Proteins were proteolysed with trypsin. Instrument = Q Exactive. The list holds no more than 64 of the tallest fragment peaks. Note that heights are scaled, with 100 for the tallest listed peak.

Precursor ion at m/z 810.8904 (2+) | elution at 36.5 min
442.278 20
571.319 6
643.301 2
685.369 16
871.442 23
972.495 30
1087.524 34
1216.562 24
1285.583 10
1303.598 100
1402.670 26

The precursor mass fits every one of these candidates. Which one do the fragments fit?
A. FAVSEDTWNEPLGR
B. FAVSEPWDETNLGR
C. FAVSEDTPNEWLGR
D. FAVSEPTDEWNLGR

A, i.e. FAVSEDTWNEPLGR.

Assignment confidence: very strong, 99%
Fragment assignments: 1303.598: y11+; 1087.524: y9+; 972.495: y8+; 1402.670: y12+; 1216.562: y10+; 871.442: y7+; 442.278: y4+; 685.369: y6+; 1285.583: y11-H2O+; 571.319: y5+; 643.301: y11-H2O++